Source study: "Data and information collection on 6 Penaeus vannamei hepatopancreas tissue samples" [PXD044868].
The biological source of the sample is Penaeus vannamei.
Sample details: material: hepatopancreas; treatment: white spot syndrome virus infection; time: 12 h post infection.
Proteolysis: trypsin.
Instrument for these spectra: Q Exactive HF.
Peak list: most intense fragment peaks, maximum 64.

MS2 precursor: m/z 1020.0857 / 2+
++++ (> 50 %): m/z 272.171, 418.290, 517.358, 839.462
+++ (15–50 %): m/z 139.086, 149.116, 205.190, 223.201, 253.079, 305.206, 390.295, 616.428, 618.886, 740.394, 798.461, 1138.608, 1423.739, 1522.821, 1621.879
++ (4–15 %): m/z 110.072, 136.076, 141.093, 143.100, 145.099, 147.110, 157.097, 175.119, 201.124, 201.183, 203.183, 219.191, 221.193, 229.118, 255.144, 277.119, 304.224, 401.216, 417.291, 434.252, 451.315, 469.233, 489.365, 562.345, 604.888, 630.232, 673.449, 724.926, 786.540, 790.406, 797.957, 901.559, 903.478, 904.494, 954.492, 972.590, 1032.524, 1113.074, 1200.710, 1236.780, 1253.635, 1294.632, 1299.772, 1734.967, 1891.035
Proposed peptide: [iTRAQ8plex]-IVVGLDALDVPLEEPR
Confidence in the match: moderate, 75%
Runners-up: none
Measured neutral mass: 2038.157 Da
Peak annotations: y1 +R = 175.119 | y2 +P = 272.171 | y3 +E = 401.216 | y6 +PLE = 740.394 | y7 +V = 839.462 | y8 +D = 954.492 | y10 +AL = 1138.608 | y11 +D = 1253.635 | y13 +GL = 1423.739 | y14 +V = 1522.821 | y15 +V = 1621.879 | b1 +[iTRAQ8plex]-I = 418.290 | b2 +V = 517.358 | b3 +V = 616.428 | b4 +G = 673.449 | b5 +L = 786.540 | b6 +D = 901.559 | b7 +A = 972.590 | b9 +LD = 1200.710 | b10 +V = 1299.772 | y2-NH3 = 255.144 | y8-NH3++ = 469.233 | a1 = 390.295 | a2 = 489.365 | internal VG = 157.097 | internal LD-CO = 201.124 | internal LD = 229.118